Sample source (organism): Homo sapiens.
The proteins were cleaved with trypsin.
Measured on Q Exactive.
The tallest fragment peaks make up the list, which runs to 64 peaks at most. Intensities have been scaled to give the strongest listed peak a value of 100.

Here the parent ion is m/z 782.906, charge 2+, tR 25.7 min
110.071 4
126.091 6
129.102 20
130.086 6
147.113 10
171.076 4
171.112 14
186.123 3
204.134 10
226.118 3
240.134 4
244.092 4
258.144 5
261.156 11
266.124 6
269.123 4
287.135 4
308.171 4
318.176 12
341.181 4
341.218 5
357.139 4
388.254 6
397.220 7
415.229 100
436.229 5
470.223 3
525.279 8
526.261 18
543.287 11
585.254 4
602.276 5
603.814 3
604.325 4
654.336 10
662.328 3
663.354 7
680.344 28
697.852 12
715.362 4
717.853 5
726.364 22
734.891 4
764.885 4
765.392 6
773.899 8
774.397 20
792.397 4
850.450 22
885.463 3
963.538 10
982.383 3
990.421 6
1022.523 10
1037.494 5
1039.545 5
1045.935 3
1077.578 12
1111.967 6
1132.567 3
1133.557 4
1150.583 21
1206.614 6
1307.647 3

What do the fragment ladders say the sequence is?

From precursor m/z 782.906 and charge 2+, the neutral mass comes to 1563.797 Da.

y series, read from the C-terminus, beginning at water plus a proton (19.018):
y1 147.113: +128.095 = K
y2 204.134: +57.021 = G
y3 261.156: +57.022 = G
y4 318.176: +57.020 = G
y5 415.229: +97.053 = P
y6 543.287: +128.058 = Q
y7 680.344: +137.057 = H
y(n) 850.450: +170.106 = a gap that may be A + V, or G + L/I (this step gives no order)
y(n) 963.538: +113.088 = L/I
y(n) 1077.578: +114.040 = N
y(n) 1206.614: +129.036 = E
Last y ion to whole peptide (MH+): 358.19 = a gap of unknown composition

b ions, from the N-terminus, starting at a proton (1.007):
b2 171.112: +170.105 = a gap that may be A + V, or G + L/I (this step gives no order)
b3 258.144: +87.032 = S
b(n) 602.276: +344.132 = a gap of unknown composition
b(n) 715.362: +113.086 = L/I
b(n) 885.463: +170.101 = a gap that may be A + V, or G + L/I (this step gives no order)
b(n) 1022.523: +137.060 = H
b(n) 1150.583: +128.060 = Q

From b 258.144, y 1206.614 and the neutral mass: 101.05 = T

The steps fix [170.105 Da]STENL[170.101 Da]HQPGGGK, where a mass stands for residues that they leave open. L is written for L/I.

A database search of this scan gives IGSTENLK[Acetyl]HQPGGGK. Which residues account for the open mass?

- IG: calculated 170.106, observed 170.105
- K[Acetyl]: calculated 170.106, observed 170.101
Whole peptide: calculated 1563.801 Da, measured 1563.797.

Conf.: 90%
Annotated peaks: 110.071 imm(H); 126.091 imm(K(ac)-NH3); 129.102 y1-H2O; 130.086 y1-NH3; 147.113 y1; 171.112 b2; 186.123 y2-H2O; 204.134 y2; 226.118 QP internal; 240.134 b3-H2O; 244.092 EN internal; 258.144 b3; 261.156 y3; 266.124 HQ internal; 269.123 PGGG internal; 308.171 K[Acetyl]H internal; 318.176 y4; 341.181 b4-H2O; 415.229 y5; 436.229 K[Acetyl]HQ internal; 470.223 b5-H2O; 526.261 y6-NH3; 543.287 y6; 585.254 b6-NH3; 602.276 b6; 603.814 y11^2+; 654.336 y12^2+; 680.344 y7; 697.852 y13^2+; 715.362 b7; 717.853 y14-NH3^2+; 726.364 y14^2+; 773.899 prec-H2O^2+; 774.397 prec-NH3^2+; 850.450 y8; 885.463 b8; 963.538 y9; 1022.523 b9; 1077.578 y10; 1132.567 b10-H2O; 1133.557 b10-NH3; 1150.583 b10; 1206.614 y11